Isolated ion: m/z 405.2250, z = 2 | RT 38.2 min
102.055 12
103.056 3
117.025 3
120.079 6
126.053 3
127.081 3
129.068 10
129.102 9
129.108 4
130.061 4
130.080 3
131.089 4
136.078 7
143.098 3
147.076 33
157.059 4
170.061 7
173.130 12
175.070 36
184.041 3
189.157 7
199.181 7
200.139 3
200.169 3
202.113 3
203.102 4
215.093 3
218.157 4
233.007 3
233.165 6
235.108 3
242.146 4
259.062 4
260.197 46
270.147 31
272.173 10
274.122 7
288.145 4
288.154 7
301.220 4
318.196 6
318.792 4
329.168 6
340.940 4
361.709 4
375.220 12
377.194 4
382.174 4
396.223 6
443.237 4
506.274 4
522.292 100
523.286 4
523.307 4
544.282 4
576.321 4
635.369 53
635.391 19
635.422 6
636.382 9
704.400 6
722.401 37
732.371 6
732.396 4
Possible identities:
1) SSLFDLK, probability 45%
2) SSIFDLK, probability 45%
Precursor neutral mass: 808.435 Da
Matched peaks under the best match: y2 at 260.197, y3 at 375.220, y4 at 522.292, y5 at 635.369, y5²⁺ at 318.196, y6 at 722.401, y6²⁺ at 361.709, b2 at 175.070, b3 at 288.154, y1-H2O at 129.102, y6-H2O at 704.400, b2-H2O at 157.059, b3-H2O at 270.147, a2 at 147.076, p-H2O²⁺ at 396.223, immonium F at 120.079

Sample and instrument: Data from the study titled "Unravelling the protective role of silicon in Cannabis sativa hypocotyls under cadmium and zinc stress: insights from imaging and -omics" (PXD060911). The analysed material came from Cannabis sativa. The study asks how cadmium and zinc stress affect bast fibre formation in young hemp hypocotyls, and whether silicon protects against them. Plants were grown as control, silicon alone, cadmium, cadmium plus silicon, zinc, and zinc plus silicon, with 4 biological replicates each. Hypocotyl cell wall proteins were extracted in fractions and analysed by proteomics alongside microscopy. Recorded for this sample: material: hypocotyl; treatment: cadmium + silicon. The proteins underwent trypsin digestion. For these measurements the instrument was TripleTOF 6600 and fragmentation was done by CID.